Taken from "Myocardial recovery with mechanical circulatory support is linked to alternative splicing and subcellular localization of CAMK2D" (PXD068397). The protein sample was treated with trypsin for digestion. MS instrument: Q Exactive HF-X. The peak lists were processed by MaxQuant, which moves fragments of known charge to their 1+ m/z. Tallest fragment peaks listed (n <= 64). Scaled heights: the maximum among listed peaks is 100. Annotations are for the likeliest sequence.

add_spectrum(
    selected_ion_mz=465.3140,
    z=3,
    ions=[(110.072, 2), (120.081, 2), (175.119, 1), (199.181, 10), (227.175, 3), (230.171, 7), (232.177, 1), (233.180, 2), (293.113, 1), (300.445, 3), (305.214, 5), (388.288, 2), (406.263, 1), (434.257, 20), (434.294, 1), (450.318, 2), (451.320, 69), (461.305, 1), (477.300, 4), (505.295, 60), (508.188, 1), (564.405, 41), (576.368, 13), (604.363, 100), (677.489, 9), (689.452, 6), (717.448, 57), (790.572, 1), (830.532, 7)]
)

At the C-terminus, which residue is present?
Lysine, K.

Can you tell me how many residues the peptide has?
7 amino acid residues.

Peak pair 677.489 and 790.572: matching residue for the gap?
The two peaks differ by 113.083; this matches leucine or isoleucine (L/I), residue mass 113.084.

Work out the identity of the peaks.
y1	451.320
y2	564.405
y3	677.489
y4	790.572
b1	434.257
b2	505.295
b3	604.363
b4	717.448
b5	830.532
y1-NH3	434.294
a1	406.263
a2	477.300
a3	576.368
a4	689.452
LL-CO internal	199.181
LL internal	227.175
tag ion	305.214

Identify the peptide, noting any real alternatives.
[+304.2071]-EAVLLLK[+304.2071] 99%